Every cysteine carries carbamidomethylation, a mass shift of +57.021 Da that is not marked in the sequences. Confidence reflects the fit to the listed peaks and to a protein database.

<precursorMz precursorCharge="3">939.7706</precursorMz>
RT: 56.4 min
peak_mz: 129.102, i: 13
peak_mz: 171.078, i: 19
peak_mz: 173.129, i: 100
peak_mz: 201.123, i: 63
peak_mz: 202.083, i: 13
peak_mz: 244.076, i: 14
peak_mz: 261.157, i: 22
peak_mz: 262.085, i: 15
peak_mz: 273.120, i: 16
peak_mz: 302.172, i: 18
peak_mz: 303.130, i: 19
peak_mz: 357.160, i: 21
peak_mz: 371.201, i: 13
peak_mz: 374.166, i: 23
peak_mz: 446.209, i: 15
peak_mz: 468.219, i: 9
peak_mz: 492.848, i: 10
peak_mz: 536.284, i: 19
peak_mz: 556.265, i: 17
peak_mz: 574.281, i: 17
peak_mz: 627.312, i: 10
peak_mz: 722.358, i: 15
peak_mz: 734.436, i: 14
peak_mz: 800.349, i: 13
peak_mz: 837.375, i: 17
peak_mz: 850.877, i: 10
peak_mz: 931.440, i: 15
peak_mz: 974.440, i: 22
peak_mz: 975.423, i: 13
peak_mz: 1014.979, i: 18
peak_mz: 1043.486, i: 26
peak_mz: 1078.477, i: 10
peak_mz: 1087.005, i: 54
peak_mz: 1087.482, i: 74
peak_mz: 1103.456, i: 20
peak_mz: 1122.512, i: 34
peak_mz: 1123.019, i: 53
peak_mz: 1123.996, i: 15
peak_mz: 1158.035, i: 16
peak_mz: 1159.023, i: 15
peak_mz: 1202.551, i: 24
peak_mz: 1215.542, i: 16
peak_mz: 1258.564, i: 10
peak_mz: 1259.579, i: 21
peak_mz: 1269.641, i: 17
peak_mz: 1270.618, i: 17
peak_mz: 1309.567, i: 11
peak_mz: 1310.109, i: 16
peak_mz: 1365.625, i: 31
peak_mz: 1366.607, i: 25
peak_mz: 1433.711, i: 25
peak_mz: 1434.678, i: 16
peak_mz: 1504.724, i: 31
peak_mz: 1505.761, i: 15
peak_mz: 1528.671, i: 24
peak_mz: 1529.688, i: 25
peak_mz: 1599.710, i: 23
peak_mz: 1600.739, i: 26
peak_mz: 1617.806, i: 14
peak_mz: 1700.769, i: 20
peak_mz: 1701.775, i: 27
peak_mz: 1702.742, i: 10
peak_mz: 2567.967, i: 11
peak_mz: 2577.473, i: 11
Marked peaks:
- 261.157: y2 +NK
- 536.284: y4 +FQ
- 722.358: y6 +AD
- 837.375: y7 +D
- 974.440: y8 +H
- 1103.456: y9 +E
- 1202.551: y10 +V
- 1365.625: y11 +Y
- 1528.671: y12 +Y
- 1599.710: y13 +A
- 800.349: y13++
- 1700.769: y14 +T
- 850.877: y14++
- 1014.979: y18++
- 1043.486: y19++ +G
- 1087.005: y20++ +S
- 1122.512: y21++ +A
- 1158.035: y22++ +A
- 1258.564: y24++ +SN
- 201.123: b2 +TV
- 302.172: b3 +T
- 574.281: b6 +SNA
- 129.102: y1-H2O
- 1078.477: y20-NH3++
- 556.265: b6-H2O
- 627.312: b7-H2O
- 1434.678: b16-H2O
- 173.129: a2
- 202.083: SN internal
- 273.120: SNA internal
- 303.130: TSN internal
- 374.166: TSNA internal
- 1123.019: y21++ isotope
- 1701.775: y14 isotope
Shortlist:
  TVTSNAASGGSALTAYYVEHDADFQNK - 99%
Modified residues: none; Calculated monoisotopic mass: 2816.2889 Da; Precursor error: +0.4 ppm; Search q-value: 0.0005; From protein: SspA (sspA, C5H8J4); Precursor neutral mass: 2816.290 Da; Order not shown by the fragments: T1-V2, S4-N5, G10-L13, A22-D23, F24-Q25, N26-K27

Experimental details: Species listed for the study: Lathyrus oleraceus and Aspergillus oryzae RIB40. Experimental condition: material: aqueous extract of colonized pea; time: 7 days; medium: whole yellow pea (solid-state fermentation). Proteolysis: trypsin. The data come from Orbitrap Exploris 480.